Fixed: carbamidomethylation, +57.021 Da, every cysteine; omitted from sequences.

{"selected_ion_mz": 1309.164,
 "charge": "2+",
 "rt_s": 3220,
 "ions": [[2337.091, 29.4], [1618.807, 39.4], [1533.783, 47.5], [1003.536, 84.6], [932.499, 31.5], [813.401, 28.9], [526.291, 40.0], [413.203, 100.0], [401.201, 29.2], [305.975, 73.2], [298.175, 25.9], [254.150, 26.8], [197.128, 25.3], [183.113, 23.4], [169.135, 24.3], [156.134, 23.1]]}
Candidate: LSAEPVTDLSASDTQVAQENTLTVK
Reliability: uncertain, 60%
Assignments: b2-H2O 183.113; PV internal 197.128; b3-H2O 254.150; PVT internal 298.175; b4 401.201; PVTD internal 413.203; b8 813.401; y8 932.499; y9 1003.536

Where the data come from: Species: Homo sapiens. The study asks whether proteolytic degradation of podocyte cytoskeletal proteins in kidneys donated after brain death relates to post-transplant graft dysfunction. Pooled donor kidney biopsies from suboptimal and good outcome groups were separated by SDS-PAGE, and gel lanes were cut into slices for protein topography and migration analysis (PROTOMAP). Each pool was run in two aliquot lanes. The sample: run type: fraction series; material: kidney cortex biopsy, pooled; fraction: gel slice 03. Proteolysis was carried out with trypsin. Acquired on Q Exactive HF.